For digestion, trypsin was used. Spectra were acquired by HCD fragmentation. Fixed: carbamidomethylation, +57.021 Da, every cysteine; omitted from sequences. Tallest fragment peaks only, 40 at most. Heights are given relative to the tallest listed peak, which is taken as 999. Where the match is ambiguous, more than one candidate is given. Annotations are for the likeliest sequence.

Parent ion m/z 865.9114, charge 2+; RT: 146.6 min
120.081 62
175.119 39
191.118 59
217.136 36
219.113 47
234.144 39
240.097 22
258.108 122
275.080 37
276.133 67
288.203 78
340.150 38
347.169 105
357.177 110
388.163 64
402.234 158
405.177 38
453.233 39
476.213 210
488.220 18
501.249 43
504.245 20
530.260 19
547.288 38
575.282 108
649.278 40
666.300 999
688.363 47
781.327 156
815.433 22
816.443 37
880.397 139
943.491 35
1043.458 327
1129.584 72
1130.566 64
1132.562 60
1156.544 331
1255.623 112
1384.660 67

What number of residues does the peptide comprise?
14 residues.

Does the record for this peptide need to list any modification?
No, there is none to report.

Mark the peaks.
120.081 = Imm-F; 175.119 = y1+; 191.118 = a2+; 219.113 = b2+; 240.097 = int. QE-H2O; 258.108 = int. QE; 276.133 = int. FQ; 347.169 = b3+; 357.177 = int. QEV; 405.177 = int. FQE; 476.213 = b4+; 504.245 = int. FQEV; 547.288 = a5+; 575.282 = b5+; 649.278 = y5-NH3+; 666.300 = y5+; 688.363 = b6+; 781.327 = y6+; 880.397 = y7+; 1043.458 = y8+; 1156.544 = y9+; 1255.623 = y10+; 1384.660 = y11+

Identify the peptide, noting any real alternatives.
1. AFQEVLYVDPSFCR	99%

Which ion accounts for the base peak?
Ion y5+ is the peak at m/z 666.300: the last 5 residues (PSFCR), charge 1+.

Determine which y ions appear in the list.
y1, y5, y6, y7, y8, y9, y10 and y11.